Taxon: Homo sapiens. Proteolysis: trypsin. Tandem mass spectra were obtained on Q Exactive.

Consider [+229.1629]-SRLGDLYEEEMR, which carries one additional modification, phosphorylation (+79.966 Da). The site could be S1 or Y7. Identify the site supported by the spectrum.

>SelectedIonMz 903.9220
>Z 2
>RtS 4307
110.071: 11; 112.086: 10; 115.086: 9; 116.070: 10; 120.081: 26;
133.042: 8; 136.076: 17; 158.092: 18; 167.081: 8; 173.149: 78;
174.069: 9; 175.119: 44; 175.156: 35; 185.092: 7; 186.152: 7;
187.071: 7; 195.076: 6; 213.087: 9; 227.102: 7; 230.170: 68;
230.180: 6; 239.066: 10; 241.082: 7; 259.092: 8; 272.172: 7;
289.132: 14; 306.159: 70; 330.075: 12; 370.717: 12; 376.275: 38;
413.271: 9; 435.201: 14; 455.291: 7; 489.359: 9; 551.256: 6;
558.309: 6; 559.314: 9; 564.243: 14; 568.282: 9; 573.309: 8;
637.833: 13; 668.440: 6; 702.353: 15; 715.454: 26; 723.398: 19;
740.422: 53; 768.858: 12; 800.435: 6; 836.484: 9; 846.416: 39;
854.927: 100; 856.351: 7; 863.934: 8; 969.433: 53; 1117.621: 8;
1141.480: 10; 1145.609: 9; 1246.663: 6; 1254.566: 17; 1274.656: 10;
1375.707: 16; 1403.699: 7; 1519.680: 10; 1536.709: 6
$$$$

y7 at 969.433, y9 at 1141.480 and y10 at 1254.566 can be matched with the modification on S1, but not with it on Y7. The modified site is S1, giving [+229.1629]-S[+79.9663]RLGDLYEEEMR.

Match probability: 99%
Peak annotations: imm. R-NH3 112.086, imm. Y 136.076, y1-NH3 158.092, y1 175.119, whole tag 230.170, internal EE-H2O 241.082, internal EE 259.092, y2-NH3 289.132, y2 306.159, y3 435.201, b2-H3PO4 455.291, y4 564.243, b8-H3PO4^2 573.309, b9-H3PO4^2 637.833, b10-H3PO4^2 702.353, b5-H3PO4 740.422, precursor-H3PO4^2 854.927, y6 856.351, y7 969.433, y9 1141.480, b8-H3PO4 1145.609, y10 1254.566, b9-H3PO4 1274.656, b10-H3PO4 1403.699